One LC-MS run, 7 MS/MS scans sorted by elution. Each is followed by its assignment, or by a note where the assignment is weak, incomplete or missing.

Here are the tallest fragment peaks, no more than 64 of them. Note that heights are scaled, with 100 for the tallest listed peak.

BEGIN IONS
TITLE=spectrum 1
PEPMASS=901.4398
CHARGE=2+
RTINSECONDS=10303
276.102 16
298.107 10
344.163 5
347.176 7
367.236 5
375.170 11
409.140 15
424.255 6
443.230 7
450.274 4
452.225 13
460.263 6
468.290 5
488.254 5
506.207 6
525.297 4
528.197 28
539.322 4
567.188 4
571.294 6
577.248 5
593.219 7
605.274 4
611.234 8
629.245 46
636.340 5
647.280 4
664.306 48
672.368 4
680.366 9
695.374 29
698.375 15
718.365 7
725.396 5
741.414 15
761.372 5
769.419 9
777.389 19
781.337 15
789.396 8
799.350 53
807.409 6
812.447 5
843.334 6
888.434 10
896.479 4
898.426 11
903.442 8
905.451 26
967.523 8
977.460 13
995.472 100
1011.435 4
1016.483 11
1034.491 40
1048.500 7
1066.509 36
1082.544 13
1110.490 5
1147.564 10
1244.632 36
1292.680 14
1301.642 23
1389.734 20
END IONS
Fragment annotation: y2 +C[Trioxidation]K = 298.107, y4 +TE = 528.197, y5 +T = 629.245, y7 +GL = 799.350, y8 +V = 898.426, y9 +P = 995.472, y10 +A = 1066.509, b3 +AGM[Oxidation] = 276.102, b4 +V = 375.170, b5 +L = 488.254, b8 +TFA = 807.409, y3-H2O = 409.140, y5-H2O = 611.234, y7-H2O = 781.337, y9-H2O = 977.460, y10-H2O = 1048.500, b5-CH4SO = 424.255, b6-H2O = 571.294, b7-CH4SO = 672.368, b7-H2O = 718.365, b8-H2O = 789.396, a4 = 347.176, a5 = 460.263, int PVGL = 367.236
Match: AGM[Oxidation]VLTFAPVGLTTEC[Trioxidation]K (85%); none of these (15%)
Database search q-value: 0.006 | Protein's organism: Toxoplasma gondii

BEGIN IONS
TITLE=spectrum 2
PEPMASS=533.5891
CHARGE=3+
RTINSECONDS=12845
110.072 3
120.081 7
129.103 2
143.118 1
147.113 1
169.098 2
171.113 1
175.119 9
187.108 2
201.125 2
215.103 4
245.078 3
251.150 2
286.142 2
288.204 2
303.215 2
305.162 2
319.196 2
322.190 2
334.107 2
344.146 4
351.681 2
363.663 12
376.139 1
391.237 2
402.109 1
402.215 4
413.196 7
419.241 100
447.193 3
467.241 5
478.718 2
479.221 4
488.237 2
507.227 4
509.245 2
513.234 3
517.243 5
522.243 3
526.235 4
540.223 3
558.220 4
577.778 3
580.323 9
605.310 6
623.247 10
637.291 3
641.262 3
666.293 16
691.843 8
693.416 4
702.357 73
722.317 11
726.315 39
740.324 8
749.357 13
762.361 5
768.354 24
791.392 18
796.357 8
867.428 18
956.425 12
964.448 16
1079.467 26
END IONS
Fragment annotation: y1 +R = 175.119, y2 +F = 322.190, y3 +P = 419.241, y6 +PAD[Cation:Al] = 726.315, y6²⁺ = 363.663, y7²⁺ +V = 413.196, y8 +M = 956.425, y8²⁺ = 478.718, b2 +VD = 215.103, b3 +E = 344.146, y2-NH3 = 305.162, y3-NH3 = 402.215, a2 = 187.108, imm. F = 120.081
Match: VDEVLSMVPADPFR plus an aluminium ion in place of three protons (+23.958 Da), site not determined (90%)
Protein's organism: Toxoplasma gondii

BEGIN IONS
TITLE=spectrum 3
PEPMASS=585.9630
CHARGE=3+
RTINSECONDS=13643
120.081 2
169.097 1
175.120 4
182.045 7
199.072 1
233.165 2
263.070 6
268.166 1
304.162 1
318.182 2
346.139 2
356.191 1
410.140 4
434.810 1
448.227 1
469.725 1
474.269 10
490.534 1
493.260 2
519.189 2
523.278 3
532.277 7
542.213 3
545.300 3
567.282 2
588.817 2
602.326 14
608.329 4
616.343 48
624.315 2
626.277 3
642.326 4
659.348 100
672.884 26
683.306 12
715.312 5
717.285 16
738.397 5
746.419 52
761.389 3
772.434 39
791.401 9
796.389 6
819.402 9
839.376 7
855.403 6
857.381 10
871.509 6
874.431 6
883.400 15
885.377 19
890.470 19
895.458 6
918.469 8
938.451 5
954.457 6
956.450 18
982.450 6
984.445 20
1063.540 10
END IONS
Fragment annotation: -
Match: no reliable match

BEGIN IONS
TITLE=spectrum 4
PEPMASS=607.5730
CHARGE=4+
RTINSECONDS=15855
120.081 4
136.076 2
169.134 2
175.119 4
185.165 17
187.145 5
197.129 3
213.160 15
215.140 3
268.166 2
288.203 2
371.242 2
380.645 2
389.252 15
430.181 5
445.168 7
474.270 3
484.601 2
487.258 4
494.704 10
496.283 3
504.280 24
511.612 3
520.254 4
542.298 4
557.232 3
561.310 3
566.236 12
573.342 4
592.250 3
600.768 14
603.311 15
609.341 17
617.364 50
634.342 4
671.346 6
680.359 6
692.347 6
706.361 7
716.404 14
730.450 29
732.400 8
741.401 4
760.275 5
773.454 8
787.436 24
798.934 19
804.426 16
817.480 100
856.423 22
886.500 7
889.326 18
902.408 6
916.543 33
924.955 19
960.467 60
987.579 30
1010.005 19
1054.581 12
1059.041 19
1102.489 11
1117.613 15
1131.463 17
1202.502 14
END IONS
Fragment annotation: y1 +R = 175.119, y2 +L = 288.203, y3 +T = 389.252, y4 +D = 504.280, y5 +I = 617.364, y6 +I = 730.450, y7 +S = 817.480, y8 +V = 916.543, y9 +A = 987.579, y15²⁺ = 856.423, y16²⁺ +H = 924.955, y17²⁺ +A = 960.467, y18²⁺ +V = 1010.005, b2 +VL = 213.160, y3-H2O = 371.242, y4-NH3 = 487.258, a2 = 185.165, int VP-CO = 169.134, int TL-CO = 187.145, int VP = 197.129, int TL = 215.140, int PVA = 268.166
Match: VLVPVAHDSEEIEAVSIIDTLR plus a sodium ion in place of a proton (+21.982 Da), site not determined (90%)
Protein's organism: Toxoplasma gondii

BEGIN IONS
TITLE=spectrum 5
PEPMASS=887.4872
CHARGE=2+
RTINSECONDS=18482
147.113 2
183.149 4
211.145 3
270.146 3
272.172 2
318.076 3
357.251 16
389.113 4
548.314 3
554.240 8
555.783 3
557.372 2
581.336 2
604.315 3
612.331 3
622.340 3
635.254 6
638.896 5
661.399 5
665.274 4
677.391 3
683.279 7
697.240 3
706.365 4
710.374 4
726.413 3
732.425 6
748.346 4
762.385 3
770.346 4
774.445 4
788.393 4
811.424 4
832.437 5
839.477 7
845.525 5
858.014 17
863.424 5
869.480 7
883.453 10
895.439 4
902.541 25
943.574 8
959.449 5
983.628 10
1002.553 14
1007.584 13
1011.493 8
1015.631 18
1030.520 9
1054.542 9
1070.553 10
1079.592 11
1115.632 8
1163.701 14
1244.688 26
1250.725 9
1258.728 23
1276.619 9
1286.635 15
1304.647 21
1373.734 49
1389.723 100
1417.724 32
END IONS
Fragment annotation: -
Match: no confident match

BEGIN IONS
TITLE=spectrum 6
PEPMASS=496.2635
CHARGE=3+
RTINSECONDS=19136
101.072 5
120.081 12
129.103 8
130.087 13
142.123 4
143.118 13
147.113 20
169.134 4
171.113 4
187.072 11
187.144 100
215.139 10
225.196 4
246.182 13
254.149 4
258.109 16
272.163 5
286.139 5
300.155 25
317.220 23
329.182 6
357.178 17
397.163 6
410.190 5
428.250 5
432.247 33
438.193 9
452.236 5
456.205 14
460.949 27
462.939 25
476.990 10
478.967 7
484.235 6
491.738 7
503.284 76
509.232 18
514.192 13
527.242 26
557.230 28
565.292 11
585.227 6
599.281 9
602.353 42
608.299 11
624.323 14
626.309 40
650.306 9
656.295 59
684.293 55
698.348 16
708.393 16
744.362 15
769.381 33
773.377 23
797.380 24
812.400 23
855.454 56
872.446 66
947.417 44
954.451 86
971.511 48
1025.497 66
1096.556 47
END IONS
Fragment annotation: y1 +K = 147.113, y2 +V = 246.182, y3 +A = 317.220, y4 +D[Cation:Al] = 456.205, y5 +A = 527.242, y6 +V = 626.309, y7 +F = 773.377, b2 +TL = 215.139, b3 +G = 272.163, y1-H2O = 129.103, y1-NH3 = 130.087, y4-H2O = 438.193, y5-H2O = 509.232, y6-H2O = 608.299, b3-H2O = 254.149, a2 = 187.144, int LGE = 300.155, imm. F = 120.081
Match: TLGEIVTFVADAVK with an aluminium ion in place of three protons (+23.958 Da) (unlocalised) (90%)
Protein's organism: Toxoplasma gondii

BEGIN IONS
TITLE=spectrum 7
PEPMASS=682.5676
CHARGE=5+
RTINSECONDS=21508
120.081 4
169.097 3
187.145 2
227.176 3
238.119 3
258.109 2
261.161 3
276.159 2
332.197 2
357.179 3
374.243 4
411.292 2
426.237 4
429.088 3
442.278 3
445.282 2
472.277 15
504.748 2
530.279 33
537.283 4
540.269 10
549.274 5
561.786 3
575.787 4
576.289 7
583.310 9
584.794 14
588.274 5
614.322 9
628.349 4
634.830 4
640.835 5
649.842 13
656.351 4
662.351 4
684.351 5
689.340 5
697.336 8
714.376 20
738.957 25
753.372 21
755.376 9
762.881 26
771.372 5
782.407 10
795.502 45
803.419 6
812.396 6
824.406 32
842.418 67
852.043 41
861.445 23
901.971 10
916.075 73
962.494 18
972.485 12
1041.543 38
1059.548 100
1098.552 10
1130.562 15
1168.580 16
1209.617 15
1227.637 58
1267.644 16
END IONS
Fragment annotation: y2 +EK = 276.159, y4 +PV = 472.277, y6 +NQ = 714.376, y7 +F = 861.445, y8 +T = 962.494, y9 +P = 1059.548, y9²⁺ = 530.279, y11 +PA = 1227.637, y11²⁺ = 614.322, y12²⁺ +A = 649.842, b6 = 684.351, b7 +S = 771.372, b8 +A = 842.418, b11²⁺ +PGT = 549.274, b12 +A = 1168.580, b12²⁺ = 584.794, b13 +V = 1267.644, b15²⁺ +QE = 762.881, b16²⁺ +V = 812.396, y5-NH3 = 583.310, y9-H2O = 1041.543, y11-H2O = 1209.617, y12-H2O²⁺ = 640.835, b7-H2O = 753.372, b8-H2O = 824.406, b11-H2O²⁺ = 540.269, b12-H2O²⁺ = 575.787, b12-NH3²⁺ = 576.289, b14-H2O²⁺ = 689.340, b16-H2O²⁺ = 803.419, a6 = 656.351, int AP = 169.097, int LL = 227.176, int QE = 258.109, int FL = 261.161, int VQE = 357.179, int FLL = 374.243, int PGTAV = 426.237, int PTFNQ = 588.274, imm. F = 120.081
Match: LQSHFASAPGTAVQEVFLLLAPAPTFNQPVEK picked at isotope +1 (99%)
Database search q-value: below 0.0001 | Protein's organism: Toxoplasma gondii

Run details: The study's record names Homo sapiens and Toxoplasma gondii RH. Sample conditions: strain: RH AP2XII-1 mAID / AP2XI-2 mAID; material: infected human foreskin fibroblast cells; genotype: AP2XII-1 and AP2XI-2 conditional double knockdown (auxin-inducible degron); treatment: indole-3-acetic acid (AP2 depletion); time: 48 h; medium: DMEM with 10% fetal bovine serum. The protein sample was treated with trypsin for digestion. Mass spectrometer used: Q Exactive HF.